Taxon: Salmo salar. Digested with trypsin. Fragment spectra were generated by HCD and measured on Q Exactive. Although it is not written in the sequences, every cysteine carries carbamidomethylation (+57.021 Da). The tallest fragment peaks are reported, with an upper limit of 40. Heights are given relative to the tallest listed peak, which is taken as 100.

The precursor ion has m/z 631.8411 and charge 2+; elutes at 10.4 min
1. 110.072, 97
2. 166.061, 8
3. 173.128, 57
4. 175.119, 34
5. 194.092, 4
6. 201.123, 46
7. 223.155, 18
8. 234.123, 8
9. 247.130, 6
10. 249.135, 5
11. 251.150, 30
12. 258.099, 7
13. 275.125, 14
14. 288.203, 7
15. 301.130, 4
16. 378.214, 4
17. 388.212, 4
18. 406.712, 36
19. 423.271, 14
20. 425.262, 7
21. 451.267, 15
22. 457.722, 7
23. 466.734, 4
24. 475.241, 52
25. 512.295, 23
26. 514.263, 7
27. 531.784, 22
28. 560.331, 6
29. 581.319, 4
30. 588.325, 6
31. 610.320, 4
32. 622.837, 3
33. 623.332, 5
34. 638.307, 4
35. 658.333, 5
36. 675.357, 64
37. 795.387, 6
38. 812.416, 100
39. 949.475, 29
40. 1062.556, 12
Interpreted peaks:
y(1) +R 175.119
y(2) +L 288.203
y(3) +H 425.262
y(4) +S 512.295
y(5) +Y 675.357
y(6) +H 812.416
y(6)²⁺ 406.712
y(7) +H 949.475
y(7)²⁺ 475.241
y(8) +L 1062.556
y(8)²⁺ 531.784
y(9)²⁺ +V 581.319
b(2) +TV 201.123
b(4) +LH 451.267
b(5) +H 588.325
y(5)-NH3 658.333
y(6)-NH3 795.387
a(2) 173.128
a(4) 423.271
a(5) 560.331
parent-H2O²⁺ 622.837
parent-NH3²⁺ 623.332
internal-LH-CO 223.155
internal-HH-CO 247.130
internal-LH 251.150
internal-HH 275.125
internal-HY 301.130
internal-LHH 388.212
imm(H) 110.072
Leading candidate: TVLHHYSHLR (near certain)
Calculated mass: 1261.6680 Da
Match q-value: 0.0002
Measured neutral mass: 1261.668 Da
Residues the ladder does not order: none